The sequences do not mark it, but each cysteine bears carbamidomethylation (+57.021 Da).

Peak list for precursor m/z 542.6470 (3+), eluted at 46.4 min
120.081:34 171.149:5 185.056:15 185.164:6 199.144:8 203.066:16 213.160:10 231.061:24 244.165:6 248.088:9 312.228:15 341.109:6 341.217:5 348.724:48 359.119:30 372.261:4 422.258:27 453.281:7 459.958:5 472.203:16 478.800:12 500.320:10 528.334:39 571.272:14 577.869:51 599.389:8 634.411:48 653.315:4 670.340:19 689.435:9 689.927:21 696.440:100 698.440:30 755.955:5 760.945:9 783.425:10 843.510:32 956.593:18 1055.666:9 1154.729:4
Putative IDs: {"DDQLVVLFPVQKPK": "firm"}
Mods: none; Matched intensity: 94%; Backbone bonds with an ion: 12 of 13
Marked peaks: 696.440 = y6 | 577.869 = y10++ | 348.724 = y6++ | 634.411 = y11++ | 528.334 = y9++ | 120.081 = immonium F | 843.510 = y7 | 359.119 = b3 | 698.440 = y12++ | 422.258 = y7++ | 231.061 = b2 | 689.927 = y12-NH3++ | 670.340 = b6 | 956.593 = y8 | 203.066 = a2 | 472.203 = b4 | 312.228 = int LVV | 571.272 = b5 | 478.800 = y8++ | 213.160 = int LV | 500.320 = y4 | 783.425 = b7 | 1055.666 = y9 | 599.389 = y5 | 199.144 = int VV | 453.281 = int PVQK | 244.165 = y2 | 185.164 = int LV-CO | 341.109 = b3-H2O | 755.955 = y13++ | 341.217 = int QLV | 171.149 = int VV-CO | 1154.729 = y10 | 372.261 = y3 | 653.315 = b6-NH3

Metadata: Conditions of this sample: run type: standard. MS2 fragmentation method: HCD. Sample: chemically synthesised peptides.